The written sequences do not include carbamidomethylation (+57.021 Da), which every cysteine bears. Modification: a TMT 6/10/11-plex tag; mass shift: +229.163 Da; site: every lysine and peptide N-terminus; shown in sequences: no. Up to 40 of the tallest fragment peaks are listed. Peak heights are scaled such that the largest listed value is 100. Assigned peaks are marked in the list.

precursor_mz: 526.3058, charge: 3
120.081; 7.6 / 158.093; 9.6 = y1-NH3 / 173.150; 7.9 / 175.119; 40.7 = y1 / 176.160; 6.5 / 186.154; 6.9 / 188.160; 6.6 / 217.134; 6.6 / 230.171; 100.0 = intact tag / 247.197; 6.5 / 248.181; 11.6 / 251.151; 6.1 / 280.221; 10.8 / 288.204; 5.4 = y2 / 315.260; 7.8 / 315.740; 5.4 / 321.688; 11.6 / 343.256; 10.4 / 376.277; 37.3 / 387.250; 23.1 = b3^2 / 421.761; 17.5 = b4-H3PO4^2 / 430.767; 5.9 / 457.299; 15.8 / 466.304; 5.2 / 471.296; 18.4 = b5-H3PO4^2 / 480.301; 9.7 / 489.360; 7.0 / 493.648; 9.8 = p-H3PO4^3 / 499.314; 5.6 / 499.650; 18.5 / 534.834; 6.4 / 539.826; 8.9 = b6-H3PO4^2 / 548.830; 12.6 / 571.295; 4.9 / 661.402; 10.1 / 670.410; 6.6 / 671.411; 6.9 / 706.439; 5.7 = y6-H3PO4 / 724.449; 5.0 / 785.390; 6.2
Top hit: KADS(ph)VHLIR - 0.99
Modified residues: phosphorylation on S4; Calculated mass: 1575.8904 Da; Intensity explained: 46%; Bonds covered: 3 of 8; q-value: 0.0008; Precursor neutral mass: 1575.896 Da; Residues whose order the peaks leave open: K1-D3, S4-L7

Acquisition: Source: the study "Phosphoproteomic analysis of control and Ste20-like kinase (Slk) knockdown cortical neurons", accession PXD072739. Species of origin: Mus musculus. The study asks which phosphorylation sites in mouse cortical neurons depend on the kinase SLK. Cultured neurons were transduced with control or shRNA against Slk lentivirus (5 replicates each), TMT10plex-labelled, combined, phospho-enriched and fractionated, so each run holds all conditions mixed. The sample: material: cultured cortical neurons; time: 14-15 days in vitro; medium: Basal Medium Eagle with B-27, FBS, glucose, L-glutamine; extract: phosphopeptide enrichment; mixed conditions: control vector (channels 126-128C) and Slk knockdown shRNA (channels 129N-131). The proteins were cleaved with trypsin. Instrument used: Q Exactive. Fragmentation used: HCD.